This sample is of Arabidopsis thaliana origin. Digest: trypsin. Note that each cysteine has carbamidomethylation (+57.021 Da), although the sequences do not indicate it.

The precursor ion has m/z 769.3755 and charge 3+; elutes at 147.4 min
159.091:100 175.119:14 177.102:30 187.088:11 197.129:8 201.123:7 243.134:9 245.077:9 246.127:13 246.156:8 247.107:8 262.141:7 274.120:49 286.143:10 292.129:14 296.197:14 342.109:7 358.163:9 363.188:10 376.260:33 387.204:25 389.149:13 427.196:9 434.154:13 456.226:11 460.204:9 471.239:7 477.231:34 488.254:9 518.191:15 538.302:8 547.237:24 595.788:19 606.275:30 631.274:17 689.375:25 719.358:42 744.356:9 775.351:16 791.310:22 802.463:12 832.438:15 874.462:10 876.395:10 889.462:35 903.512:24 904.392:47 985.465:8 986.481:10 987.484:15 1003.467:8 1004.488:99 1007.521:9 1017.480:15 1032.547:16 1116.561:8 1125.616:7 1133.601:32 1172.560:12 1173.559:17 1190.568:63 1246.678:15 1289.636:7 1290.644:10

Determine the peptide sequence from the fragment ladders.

Neutral mass 2305.105 Da (precursor m/z 769.3755, 3+).

y series, read from the C-terminus, beginning at water plus a proton (19.018):
y2 262.141: +243.123 = perhaps D + K, or R + S (order unknown)
y3 363.188: +101.047 = T
y4 477.231: +114.043 = N
y5 606.275: +129.044 = E
y6 719.358: +113.083 = L/I
y7 832.438: +113.080 = L/I
y8 889.462: +57.024 = G
y9 1004.488: +115.026 = a gap consistent with D
y10 1190.568: +186.080 = W
y11 1289.636: +99.068 = V
Delta (MH+ - last y): 1016.48 = a stretch that the mass alone does not identify

The b ladder begins at 1.007 (a proton) and is read from the N-terminus:
b2 274.120: +273.113 = perhaps C(+57.02) + L/I, or S + W (order unknown)
b3 387.204: +113.084 = L/I
b4 547.237: +160.033 = C(+57.02)
b6 775.351: +228.114 = perhaps D + L/I, or E + V (order unknown)
b7 904.392: +129.041 = E
b8 1017.480: +113.088 = L/I

These singly charged ions give only part of the sequence: (273.113 Da)LC(228.114 Da)ELVW(115.026 Da)GLLENT(243.123 Da). Any L could be I.

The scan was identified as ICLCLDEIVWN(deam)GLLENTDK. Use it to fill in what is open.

273.113 = IC(cam) (calculated 273.115)
228.114 = LD (calculated 228.111)
115.026 = N(deam) (calculated 115.027)
243.123 = DK (calculated 243.122)
Calculated mass 2305.097 Da; observed 2305.105 Da.

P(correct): 99%
Identified fragments:
* 159.091 = imm(W)
* 243.134 = int. EI
* 245.077 = int. DE
* 246.127 = a2
* 262.141 = y2
* 274.120 = b2
* 358.163 = int. LDE
* 363.188 = y3
* 387.204 = b3
* 389.149 = int. CLD
* 434.154 = int. CLC
* 460.204 = y4-NH3
* 477.231 = y4
* 518.191 = int. CLDE
* 547.237 = b4
* 595.788 = y10²⁺
* 606.275 = y5
* 719.358 = y6
* 775.351 = b6
* 832.438 = y7
* 876.395 = a7
* 889.462 = y8
* 904.392 = b7
* 986.481 = y9-H2O
* 1004.488 = y9
* 1017.480 = b8
* 1172.560 = y10-H2O
* 1190.568 = y10
* 1289.636 = y11
* 1290.644 = y11+i